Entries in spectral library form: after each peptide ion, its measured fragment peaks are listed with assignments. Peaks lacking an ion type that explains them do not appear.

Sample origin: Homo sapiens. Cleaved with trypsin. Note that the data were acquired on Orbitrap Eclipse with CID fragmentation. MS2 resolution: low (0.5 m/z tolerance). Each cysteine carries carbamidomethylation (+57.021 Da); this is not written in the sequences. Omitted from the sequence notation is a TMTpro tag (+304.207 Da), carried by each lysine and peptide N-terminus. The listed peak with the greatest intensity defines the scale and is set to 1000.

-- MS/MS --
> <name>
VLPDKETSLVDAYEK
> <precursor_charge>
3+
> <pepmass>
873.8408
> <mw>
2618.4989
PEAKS
404.28  264 [b1], 451.36  198 [y1], 517.33  249 [b2], 580.37  219 [y2], 645.98  225 [b6++], 696.59  218 [b7++]
729.51  374 [b4], 739.98  389 [b8++], 743.47  330 [y3], 787.55  212 [b9-H2O++], 796.63  608 [b9++], 814.50  712 [y4]
815.59  177 [y4 isotope], 845.97  537 [b10++], 903.68  1000 [b11++], 929.57  502 [y5], 939.15  514 [b12++], 945.94  503 [y11++]
1020.71  274 [b13++], 1028.64  203 [y6], 1029.60  156 [y6 isotope], 1085.34  358 [b14++], 1108.78  482 [y14++]
Assignment confidence: 99%